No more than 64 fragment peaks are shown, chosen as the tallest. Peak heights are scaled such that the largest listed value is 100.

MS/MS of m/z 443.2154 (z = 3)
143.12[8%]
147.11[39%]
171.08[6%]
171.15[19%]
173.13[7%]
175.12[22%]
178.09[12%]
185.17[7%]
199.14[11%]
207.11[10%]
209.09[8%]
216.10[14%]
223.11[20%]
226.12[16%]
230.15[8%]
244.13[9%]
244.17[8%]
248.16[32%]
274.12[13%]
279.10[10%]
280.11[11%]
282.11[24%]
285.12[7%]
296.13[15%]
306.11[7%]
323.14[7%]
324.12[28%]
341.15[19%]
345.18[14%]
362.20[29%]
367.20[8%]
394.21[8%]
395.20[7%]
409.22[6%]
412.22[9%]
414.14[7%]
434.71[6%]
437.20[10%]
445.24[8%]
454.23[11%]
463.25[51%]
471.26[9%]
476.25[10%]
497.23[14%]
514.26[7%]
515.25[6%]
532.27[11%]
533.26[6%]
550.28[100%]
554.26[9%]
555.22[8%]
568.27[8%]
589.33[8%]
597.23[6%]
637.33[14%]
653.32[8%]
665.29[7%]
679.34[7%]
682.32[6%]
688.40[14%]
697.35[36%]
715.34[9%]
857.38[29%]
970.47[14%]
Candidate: NDKIC[Carbamidomethyl]FSTNTK
Estimated confidence: 0.99
Modified residues: carbamidomethylation on C5
Calculated mass: 1326.6238 Da
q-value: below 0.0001
Peak assignments: y1 at 147.11, y2 at 248.16, y3 at 362.20, y4 at 463.25, y5 at 550.28, y6 at 697.35, y7 at 857.38, y8 at 970.47, b4 at 471.26, y2-H2O at 230.15, y3-NH3 at 345.18, y4-H2O at 445.24, y5-H2O at 532.27, y6-H2O at 679.34, b3-NH3 at 341.15, b3-NH3²⁺ at 171.08, b4-NH3 at 454.23, int TN at 216.10, int DK at 244.13, int IC[Carbamidomethyl] at 274.12

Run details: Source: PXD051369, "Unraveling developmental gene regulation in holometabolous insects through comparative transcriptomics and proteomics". Sample organism: Bombyx mori. The proteins were cleaved with trypsin. Which instrument and fragmentation? Orbitrap Exploris 480 and HCD.